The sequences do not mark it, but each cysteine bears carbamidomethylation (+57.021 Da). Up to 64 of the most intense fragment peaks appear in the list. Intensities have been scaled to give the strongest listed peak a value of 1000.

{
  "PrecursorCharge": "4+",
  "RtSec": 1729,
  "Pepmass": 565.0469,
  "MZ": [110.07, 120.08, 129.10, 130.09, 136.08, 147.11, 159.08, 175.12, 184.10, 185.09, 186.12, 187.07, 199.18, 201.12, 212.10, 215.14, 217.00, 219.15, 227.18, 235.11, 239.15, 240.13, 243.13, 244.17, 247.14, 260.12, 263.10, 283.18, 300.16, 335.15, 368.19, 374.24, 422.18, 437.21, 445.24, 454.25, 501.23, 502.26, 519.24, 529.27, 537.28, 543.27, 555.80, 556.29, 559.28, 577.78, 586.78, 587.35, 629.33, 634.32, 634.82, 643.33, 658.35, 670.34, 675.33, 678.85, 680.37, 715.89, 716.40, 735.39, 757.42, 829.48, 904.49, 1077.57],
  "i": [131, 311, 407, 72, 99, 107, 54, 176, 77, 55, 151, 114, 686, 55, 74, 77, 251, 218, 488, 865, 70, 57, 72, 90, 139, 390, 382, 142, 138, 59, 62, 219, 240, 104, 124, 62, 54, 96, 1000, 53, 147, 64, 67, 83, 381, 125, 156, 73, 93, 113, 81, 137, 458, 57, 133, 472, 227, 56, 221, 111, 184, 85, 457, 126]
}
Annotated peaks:
Imm-H 110.07
Imm-F 120.08
y_1 175.12
y_4++ 260.12
y_2 335.15
y_3 422.18
y_4-H2O 501.23
y_4 519.24
b_8++ 543.27
b_9-H2O++ 577.78
b_9++ 586.78
b_10-H2O++ 634.32
b_10-NH3++ 634.82
b_10++ 643.33
b_11-NH3++ 670.34
y_6 675.33
b_11++ 678.85
b_12++ 735.39
Interpretation: ANK[Succinyl]HHFLHSLALLGVPSCR
Estimated confidence: very high, 99%
Competing matches: nothing close
Modified residues: succinylation on K3
Molecular formula: C100H157N31O27S
Monoisotopic mass: 2256.1586 Da
Share of listed intensity explained: 31%
Bond coverage: 10 of 18
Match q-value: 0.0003
Species: Mus musculus
Neutral mass: 2256.158 Da
Order not shown by the fragments: A1-H8, G14-V15
Probably mixed in: IIFVVGGPGSGK, 2+, precursor 565.83. Ions: y_1 147.11, b_2 227.18, b_3 374.24, y_5 445.24, y_6 502.26, y_7 559.28, y_8 658.35, y_9 757.42, y_10 904.49

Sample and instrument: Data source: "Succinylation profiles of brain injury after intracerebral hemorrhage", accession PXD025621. Sample origin: Mus musculus. Sample conditions: strain: C57BL/6; material: brain tissue; treatment: sham (saline injection); time: 3 days after surgery; extract: succinyllysine-enriched peptides. Cleaved with trypsin. Tandem mass spectra were obtained on Q Exactive HF by means of HCD fragmentation.